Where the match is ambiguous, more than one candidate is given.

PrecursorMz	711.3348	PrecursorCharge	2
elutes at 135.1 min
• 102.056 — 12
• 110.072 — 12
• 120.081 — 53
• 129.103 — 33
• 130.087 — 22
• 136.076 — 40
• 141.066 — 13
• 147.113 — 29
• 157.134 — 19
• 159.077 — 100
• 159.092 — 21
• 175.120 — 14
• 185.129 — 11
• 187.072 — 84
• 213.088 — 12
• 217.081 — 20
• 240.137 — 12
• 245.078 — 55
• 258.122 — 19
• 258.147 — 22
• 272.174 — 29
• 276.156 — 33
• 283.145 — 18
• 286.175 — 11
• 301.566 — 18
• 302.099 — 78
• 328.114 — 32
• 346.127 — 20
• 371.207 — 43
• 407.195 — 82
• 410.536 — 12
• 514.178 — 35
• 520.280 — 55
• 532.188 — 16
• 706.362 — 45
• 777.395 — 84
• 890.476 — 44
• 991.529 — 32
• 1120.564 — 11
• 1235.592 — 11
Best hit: DADETIAWIMEK
Match confidence: 0.99
Modifications: none | Chemical formula: C62H96N14O22S | Calculated mass: 1420.6544 Da | Error: +0.4 ppm | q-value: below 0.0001 | Observed mass: 1420.655 Da | Order taken from the database: D1-A2
Ion assignments: imm(E) 102.056, y1-H2O 129.103, y1-NH3 130.087, y1 147.113, int(IA-CO) 157.134, a2 159.077, imm(W) 159.092, int(IA) 185.129, b2 187.072, int(DE-CO) 217.081, int(DE) 245.078, int(AW) 258.122, y2-H2O 258.147, y2 276.156, int(TIA) 286.175, b3 302.099, int(DET-H2O) 328.114, int(DET) 346.127, int(IAW) 371.207, y3 407.195, b5-H2O 514.178, y4 520.280, b5 532.188, y5 706.362, y6 777.395, y7 890.476, y8 991.529, y9 1120.564, y10 1235.592

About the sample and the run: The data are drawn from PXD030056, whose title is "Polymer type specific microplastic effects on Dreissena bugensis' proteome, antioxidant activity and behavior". The origin of the sample is Dreissena rostriformis bugensis. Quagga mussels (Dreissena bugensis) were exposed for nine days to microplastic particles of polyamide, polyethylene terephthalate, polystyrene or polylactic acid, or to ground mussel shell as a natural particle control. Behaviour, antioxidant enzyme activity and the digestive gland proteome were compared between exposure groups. The sample: material: digestive gland. The proteins had been digested by trypsin. Run on Q Exactive HF-X.